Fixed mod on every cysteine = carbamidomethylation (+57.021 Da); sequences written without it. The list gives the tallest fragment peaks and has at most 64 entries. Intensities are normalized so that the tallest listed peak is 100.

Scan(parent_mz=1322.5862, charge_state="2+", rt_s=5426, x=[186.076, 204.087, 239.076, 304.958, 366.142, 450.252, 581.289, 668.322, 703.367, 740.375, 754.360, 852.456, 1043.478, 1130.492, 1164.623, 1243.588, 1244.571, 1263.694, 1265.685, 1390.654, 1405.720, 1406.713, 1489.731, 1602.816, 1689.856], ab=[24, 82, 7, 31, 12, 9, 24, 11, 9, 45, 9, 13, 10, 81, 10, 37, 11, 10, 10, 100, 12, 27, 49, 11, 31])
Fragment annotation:
y(6) 740.38
y(9) 1043.48
y(10) 1130.49
y(11) 1243.59
y(12) 1390.65
y(13) 1489.73
y(14) 1602.82
y(15) 1689.86
Proposed sequence: SVECDSNYSLVFISGMDASLYMR
Chance of being right: 90%
Modified residues: only the fixed ones
Molecular formula: C113H174N28O39S3
Monoisotopic mass: 2643.1655 Da
Intensity explained: 54%
Measured neutral mass: 2643.158 Da
Residues whose order the peaks leave open: S1-Y8, G15-D17, A18-R23

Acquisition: The sample comes from Dreissena polymorpha. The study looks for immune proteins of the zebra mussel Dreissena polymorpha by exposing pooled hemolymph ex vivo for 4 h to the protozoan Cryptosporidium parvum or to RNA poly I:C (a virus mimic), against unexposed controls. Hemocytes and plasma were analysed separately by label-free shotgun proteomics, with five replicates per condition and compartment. Hemolymph centrifuged into hemocytes (Tri-reagent extraction) and plasma (acetone precipitation); short SDS-PAGE migration, single band, trypsin digestion; nanoLC C18 90 min gradient, Q Exactive HF data-dependent Top20, spectral counting. Protease used: trypsin. Which instrument? Q Exactive HF.